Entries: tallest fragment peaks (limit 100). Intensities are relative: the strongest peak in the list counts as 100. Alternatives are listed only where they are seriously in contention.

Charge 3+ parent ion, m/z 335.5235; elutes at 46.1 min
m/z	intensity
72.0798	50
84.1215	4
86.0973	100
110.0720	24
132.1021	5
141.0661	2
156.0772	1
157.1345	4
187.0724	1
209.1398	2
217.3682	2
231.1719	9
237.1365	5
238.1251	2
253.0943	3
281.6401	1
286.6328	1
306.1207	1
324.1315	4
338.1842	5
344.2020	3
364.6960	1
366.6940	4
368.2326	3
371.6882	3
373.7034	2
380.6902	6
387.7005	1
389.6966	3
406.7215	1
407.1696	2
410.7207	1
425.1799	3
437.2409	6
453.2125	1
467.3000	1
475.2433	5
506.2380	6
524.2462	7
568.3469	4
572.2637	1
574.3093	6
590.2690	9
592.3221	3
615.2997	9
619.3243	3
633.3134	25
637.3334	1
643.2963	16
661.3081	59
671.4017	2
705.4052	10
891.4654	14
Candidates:
1) LADHTVHVL (99%)
Molecular formula: C45H73N13O13
Bond coverage: 8 of 8
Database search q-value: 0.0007
Observed mass: 1003.549 Da
Peak assignments: 72.0798 is immonium V; 86.0973 is immonium L/I; 110.0720 is immonium H; 132.1021 is y1; 157.1345 is a2; 187.0724 is internal AD; 209.1398 is internal VH-CO; 231.1719 is y2; 237.1365 is internal VH; 253.0943 is internal DH; 324.1315 is internal ADH; 338.1842 is internal HTV; 344.2020 is y6-H2O 2+; 368.2326 is y3; 387.7005 is b7 2+; 410.7207 is y7 2+; 425.1799 is internal ADHT; 437.2409 is b8 2+; 453.2125 is internal DHTV; 467.3000 is y4; 475.2433 is internal HTVH; 568.3469 is y5; 619.3243 is b6-H2O; 637.3334 is b6; 705.4052 is y6; 891.4654 is y8

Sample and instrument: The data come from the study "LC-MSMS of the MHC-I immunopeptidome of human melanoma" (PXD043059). The biological source of the sample is Homo sapiens. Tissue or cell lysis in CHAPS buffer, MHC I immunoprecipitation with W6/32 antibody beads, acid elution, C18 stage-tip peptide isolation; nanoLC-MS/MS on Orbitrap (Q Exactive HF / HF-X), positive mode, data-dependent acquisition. The sample: extract: MHC class I immunoprecipitated peptides. Undigested sample; no protease applied.